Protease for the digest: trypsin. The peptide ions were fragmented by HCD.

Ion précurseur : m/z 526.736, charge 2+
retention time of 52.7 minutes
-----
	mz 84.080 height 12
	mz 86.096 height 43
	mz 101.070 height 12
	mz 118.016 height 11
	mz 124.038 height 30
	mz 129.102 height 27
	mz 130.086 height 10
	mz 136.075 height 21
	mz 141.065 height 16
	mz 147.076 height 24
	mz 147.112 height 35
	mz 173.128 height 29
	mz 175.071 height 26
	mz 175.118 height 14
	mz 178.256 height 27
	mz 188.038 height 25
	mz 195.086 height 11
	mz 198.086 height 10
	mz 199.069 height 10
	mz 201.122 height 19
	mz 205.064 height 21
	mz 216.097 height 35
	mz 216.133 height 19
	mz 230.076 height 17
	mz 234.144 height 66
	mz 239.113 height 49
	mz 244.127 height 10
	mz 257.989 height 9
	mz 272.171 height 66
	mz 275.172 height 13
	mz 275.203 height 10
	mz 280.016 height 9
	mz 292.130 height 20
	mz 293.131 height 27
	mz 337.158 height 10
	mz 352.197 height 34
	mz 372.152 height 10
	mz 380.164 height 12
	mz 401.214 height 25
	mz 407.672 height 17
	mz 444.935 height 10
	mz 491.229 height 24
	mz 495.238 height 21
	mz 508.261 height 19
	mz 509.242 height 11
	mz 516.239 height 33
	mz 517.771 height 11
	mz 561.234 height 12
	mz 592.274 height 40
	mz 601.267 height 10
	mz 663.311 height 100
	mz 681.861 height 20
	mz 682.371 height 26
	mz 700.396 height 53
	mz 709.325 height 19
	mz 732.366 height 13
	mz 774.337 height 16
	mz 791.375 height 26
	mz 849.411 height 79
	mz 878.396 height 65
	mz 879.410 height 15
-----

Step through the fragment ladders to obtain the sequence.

For precursor m/z 526.736 and charge 2+: neutral mass 1051.457 Da.

From the C-terminus, the y series, with water plus one proton (19.018) as its origin:
y1 175.118: +156.100 = R
y2 272.171: +97.053 = P
y3 401.214: +129.043 = E
y4 516.239: +115.025 = D
y5 663.311: +147.072 = F
y6 791.375: +128.064 = Q
y7 878.396: +87.021 = S
The gap from the last y ion to the whole peptide (MH+) is 174.07, which corresponds to maybe S + S

From these steps alone: <174.07>SQFDEPR.

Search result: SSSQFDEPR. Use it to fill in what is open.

SS accounts for the 174.07 gap (calc. 174.064).
Calculated mass 1051.457 Da; observed 1051.457 Da.

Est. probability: 0.99
Peak assignments: 101.07: imm(Q) | 147.08: a2 | 175.07: b2 | 175.12: y1 | 272.17: y2 | 372.15: b4-H2O | 401.21: y3 | 516.24: y4 | 663.31: y5 | 774.34: y6-NH3 | 791.38: y6 | 878.40: y7